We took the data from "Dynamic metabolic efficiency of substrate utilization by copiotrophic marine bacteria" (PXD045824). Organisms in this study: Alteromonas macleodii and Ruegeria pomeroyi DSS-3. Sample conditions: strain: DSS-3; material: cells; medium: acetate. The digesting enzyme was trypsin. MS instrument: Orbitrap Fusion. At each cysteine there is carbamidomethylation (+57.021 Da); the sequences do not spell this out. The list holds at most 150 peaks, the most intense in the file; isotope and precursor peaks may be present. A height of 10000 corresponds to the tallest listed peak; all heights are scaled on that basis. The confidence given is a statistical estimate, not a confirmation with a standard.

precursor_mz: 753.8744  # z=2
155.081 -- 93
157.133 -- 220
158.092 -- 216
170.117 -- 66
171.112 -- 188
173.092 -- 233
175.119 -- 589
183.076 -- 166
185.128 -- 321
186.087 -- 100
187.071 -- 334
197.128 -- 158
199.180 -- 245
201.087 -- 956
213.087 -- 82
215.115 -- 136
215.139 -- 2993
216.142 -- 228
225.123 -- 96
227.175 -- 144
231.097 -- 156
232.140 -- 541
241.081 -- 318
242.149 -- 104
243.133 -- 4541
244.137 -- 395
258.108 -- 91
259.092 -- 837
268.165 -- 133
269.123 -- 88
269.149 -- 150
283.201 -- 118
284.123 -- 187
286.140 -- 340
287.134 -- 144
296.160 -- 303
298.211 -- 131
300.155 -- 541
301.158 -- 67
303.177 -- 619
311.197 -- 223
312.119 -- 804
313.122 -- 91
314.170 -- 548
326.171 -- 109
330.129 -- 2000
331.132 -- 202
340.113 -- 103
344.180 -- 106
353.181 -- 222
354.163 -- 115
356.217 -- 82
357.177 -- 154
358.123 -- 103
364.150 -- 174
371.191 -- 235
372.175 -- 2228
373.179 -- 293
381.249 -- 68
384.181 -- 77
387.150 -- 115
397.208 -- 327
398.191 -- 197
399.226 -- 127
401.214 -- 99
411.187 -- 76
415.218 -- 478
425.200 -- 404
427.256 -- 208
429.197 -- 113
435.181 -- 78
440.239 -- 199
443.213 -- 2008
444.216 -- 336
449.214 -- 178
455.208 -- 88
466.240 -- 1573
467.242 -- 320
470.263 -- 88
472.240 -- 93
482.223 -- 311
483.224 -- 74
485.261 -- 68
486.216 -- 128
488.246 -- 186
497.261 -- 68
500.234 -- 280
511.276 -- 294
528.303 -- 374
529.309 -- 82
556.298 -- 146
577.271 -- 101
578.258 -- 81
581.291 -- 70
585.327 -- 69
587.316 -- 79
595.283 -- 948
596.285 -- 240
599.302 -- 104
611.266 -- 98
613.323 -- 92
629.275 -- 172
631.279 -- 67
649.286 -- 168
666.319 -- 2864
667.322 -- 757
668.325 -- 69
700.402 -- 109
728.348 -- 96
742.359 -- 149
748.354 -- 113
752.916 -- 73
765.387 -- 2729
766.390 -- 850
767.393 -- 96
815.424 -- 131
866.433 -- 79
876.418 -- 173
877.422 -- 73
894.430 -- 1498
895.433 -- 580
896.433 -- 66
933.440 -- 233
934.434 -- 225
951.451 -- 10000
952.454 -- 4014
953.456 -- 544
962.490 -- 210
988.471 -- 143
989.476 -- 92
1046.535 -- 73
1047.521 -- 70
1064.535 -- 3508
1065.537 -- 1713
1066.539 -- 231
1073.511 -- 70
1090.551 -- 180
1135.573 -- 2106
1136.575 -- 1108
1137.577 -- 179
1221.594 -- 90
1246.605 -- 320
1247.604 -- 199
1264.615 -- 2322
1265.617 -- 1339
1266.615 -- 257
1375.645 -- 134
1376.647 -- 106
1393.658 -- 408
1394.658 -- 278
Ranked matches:
1. IEEALGEVAEYAGR - firm
PTMs: none
Monoisotopic mass: 1505.7362 Da
Error: -1.3 ppm
Matched intensity: 89%
Bonds covered: 13 of 13
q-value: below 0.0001
Protein match: Enolase (eno, Q5LQL4)
Precursor neutral mass: 1505.734 Da
Order not shown by the fragments: none
Fragment assignments: 157.133 is int(AL-CO), 158.092 is y1-NH3, 171.112 is int(LG), 173.092 is int(EA-CO), 175.119 is y1, 183.076 is int(EA-H2O), 185.128 is int(AL), 187.071 is int(GE), 201.087 is int(EA), 215.115 is y2-NH3, 215.139 is a2, 216.142 is a2 13C, 225.123 is b2-H2O, 231.097 is int(EE-CO), 232.140 is y2, 241.081 is int(EE-H2O), 242.149 is int(ALG), 243.133 is b2, 244.137 is b2 13C, 259.092 is int(EE), 286.140 is int(GEV), 296.160 is int(EAL-H2O), 300.155 is int(LGE), 301.158 is int(LGE) 13C, 303.177 is y3, 312.119 is int(EEA-H2O), 313.122 is int(EEA-H2O) 13C, 314.170 is int(EAL), 330.129 is int(EEA), 331.132 is int(EEA) 13C, 344.180 is a3, 354.163 is b3-H2O, 357.177 is int(GEVA), 364.150 is int(AEY), 371.191 is int(EALG), 372.175 is b3, 373.179 is b3 13C, 399.226 is int(LGEV), 415.218 is a4, 425.200 is b4-H2O, 429.197 is int(EVAE), 443.213 is b4, 444.216 is b4 13C, 449.214 is y4-NH3, 466.240 is y4, 467.242 is y4 13C, 528.303 is a5, 529.309 is a5 13C, 556.298 is b5, 577.271 is y5-H2O, 578.258 is y5-NH3, 585.327 is a6, 595.283 is y5, 596.285 is y5 13C, 613.323 is b6, 649.286 is y6-NH3, 666.319 is y6, 667.322 is y6 13C, 668.325 is y6 13C2, 742.359 is b7, 748.354 is y7-NH3, 765.387 is y7, 766.390 is y7 13C, 767.393 is y7 13C2, 876.418 is y8-H2O, 877.422 is y8-H2O 13C, 894.430 is y8, 895.433 is y8 13C, 896.433 is y8 13C2, 933.440 is y9-H2O, 951.451 is y9, 952.454 is y9 13C, 953.456 is y9 13C2, 1064.535 is y10, 1065.537 is y10 13C, 1066.539 is y10 13C2, 1135.573 is y11, 1136.575 is y11 13C, 1137.577 is y11 13C2, 1246.605 is y12-H2O, 1247.604 is y12-H2O 13C, 1264.615 is y12, 1265.617 is y12 13C, 1266.615 is y12 13C2, 1375.645 is y13-H2O, 1376.647 is y13-H2O 13C, 1393.658 is y13, 1394.658 is y13 13C
Probably co-isolated: ANTMQFDLVSPER/2 at m/z 754.36, with 186.087 is b2, 287.134 is b3, 401.214 is y3, 488.246 is y4, 587.316 is y5, 700.402 is y6, 815.424 is y7, 962.490 is y8, 1090.551 is y9, 1221.594 is y10